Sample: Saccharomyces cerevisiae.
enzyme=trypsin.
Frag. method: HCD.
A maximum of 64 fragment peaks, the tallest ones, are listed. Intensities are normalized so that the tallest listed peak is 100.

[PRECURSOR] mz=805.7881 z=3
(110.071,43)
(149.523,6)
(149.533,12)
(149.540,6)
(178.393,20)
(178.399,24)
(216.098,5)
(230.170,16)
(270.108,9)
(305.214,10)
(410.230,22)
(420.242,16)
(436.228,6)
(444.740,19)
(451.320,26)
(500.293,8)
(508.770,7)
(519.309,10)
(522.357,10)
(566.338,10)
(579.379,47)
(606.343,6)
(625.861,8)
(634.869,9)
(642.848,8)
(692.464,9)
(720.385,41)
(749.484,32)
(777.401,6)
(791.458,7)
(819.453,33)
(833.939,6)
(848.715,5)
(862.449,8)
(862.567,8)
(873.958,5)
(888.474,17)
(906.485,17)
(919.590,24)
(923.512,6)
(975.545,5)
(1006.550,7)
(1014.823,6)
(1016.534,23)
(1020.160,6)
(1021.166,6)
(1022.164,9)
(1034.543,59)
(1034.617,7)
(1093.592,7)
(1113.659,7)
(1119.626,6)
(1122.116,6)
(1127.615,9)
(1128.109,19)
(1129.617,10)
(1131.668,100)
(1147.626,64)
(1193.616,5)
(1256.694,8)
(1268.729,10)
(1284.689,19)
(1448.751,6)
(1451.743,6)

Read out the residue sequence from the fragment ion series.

With a charge of 3+, the precursor at m/z 805.7881 amounts to 2414.342 Da as a neutral molecule.

y ladder from the C-terminus, baseline water + proton = 19.018:
y1 451.320: +432.302 = K(+304.21)
y2 522.357: +71.037 = A
y3 579.379: +57.022 = G
y4 692.464: +113.085 = L/I
y5 749.484: +57.020 = G
y6 862.567: +113.083 = L/I
y7 919.590: +57.023 = G
y8 1034.617: +115.027 = D
y9 1131.668: +97.051 = P
y10 1268.729: +137.061 = H
Remainder from the last y ion to MH+: 1146.62 = a gap of unknown composition

Starting from a proton (1.007), the b series reads from the N-terminus:
b1 420.242: +419.235 = D with the terminal +304.21
b2 519.309: +99.067 = V
b3 606.343: +87.034 = S
b4 720.385: +114.042 = N
b5 819.453: +99.068 = V
b6 906.485: +87.032 = S
b7 1034.543: +128.058 = Q
b8 1147.626: +113.083 = L/I
b9 1284.689: +137.063 = H

For the matched peptide, [TMTpro]-DVSNVSQIHPDGLGIGAK[TMTpro], the calculated mass is 2414.341 Da. The masses do not tell L from I, so that choice is not read from the ladders.

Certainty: 0.99
Fragment assignments: y9 (1131.668), b8 (1147.626), b7 (1034.543), y3 (579.379), immonium H (110.071), b4 (720.385), b5 (819.453), y5 (749.484), y1 (451.320), y7 (919.590), b7-H2O (1016.534), b9 (1284.689), b6 (906.485), b6-H2O (888.474), b1 (420.242), cleaved tag (305.214), y9 2+ (566.338), b2 (519.309), y10 (1268.729), y2 (522.357), b8-H2O (1129.617), y4 (692.464), y10 2+ (634.869), internal-PDG (270.108), b14 2+ (862.449), b9 2+ (642.848), y10-H2O 2+ (625.861), y6 (862.567), a9 (1256.694), a5 (791.458), a7 (1006.550), y8 (1034.617), y9-H2O (1113.659), b3 (606.343), a8 (1119.626), b13 2+ (833.939), b12 2+ (777.401), internal-SQ (216.098)